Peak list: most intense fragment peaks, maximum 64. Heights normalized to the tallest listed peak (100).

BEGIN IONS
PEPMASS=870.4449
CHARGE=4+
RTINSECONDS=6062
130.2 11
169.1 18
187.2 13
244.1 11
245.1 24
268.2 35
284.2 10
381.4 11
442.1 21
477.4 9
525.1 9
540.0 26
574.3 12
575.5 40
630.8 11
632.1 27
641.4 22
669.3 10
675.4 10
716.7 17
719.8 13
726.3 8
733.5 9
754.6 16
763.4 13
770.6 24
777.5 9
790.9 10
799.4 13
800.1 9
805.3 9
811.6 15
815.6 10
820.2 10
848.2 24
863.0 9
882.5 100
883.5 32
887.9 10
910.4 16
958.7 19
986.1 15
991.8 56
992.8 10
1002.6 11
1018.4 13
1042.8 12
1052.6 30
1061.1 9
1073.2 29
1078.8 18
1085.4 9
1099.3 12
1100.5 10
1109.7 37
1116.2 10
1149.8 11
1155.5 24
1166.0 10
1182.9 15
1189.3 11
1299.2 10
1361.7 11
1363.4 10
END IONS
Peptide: RIEELIGAPVALLSTSPERDDTILMHNPFED
Est. probability: 99%
Modified residues: none
Formula: C152H244N40O51S
Calculated mass: 3477.7450 Da
Matched intensity: 45%
Bonds covered: 12 of 30
Protein match: Adenylosuccinate synthetase (purA, B7L289)
Location: 400-430
Organism: Methylorubrum extorquens
Precursor neutral mass: 3477.750 Da
Order taken from the database: R1-L5, P9-V10, S14-T15, S16-T22, L24-N27, P28-D31
Identified fragments: 882.5 -> b8, 991.8 -> b27^3, 575.5 -> b11^2, 883.5 -> b8 iso1, 1052.6 -> y18^2, 632.1 -> b12^2, 540.0 -> b10^2, 641.4 -> b5, 442.1 -> b8^2, 958.7 -> y16^2, 1078.8 -> b10, 754.6 -> b6, 1182.9 -> b22^2, 811.6 -> b7, 1149.8 -> b11, 381.4 -> b3-H2O, 1002.6 -> y8, 1166.0 -> y20^2, 1299.2 -> y23^2, 1363.4 -> y25^2

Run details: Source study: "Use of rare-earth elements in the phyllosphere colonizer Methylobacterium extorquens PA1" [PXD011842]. The sample is from Methylorubrum extorquens PA1. The peptides result from digestion with trypsin. Mass spectrometer: Orbitrap Fusion. Fragmentation method: HCD. Fragment masses are of low resolution, good to about 0.5 m/z.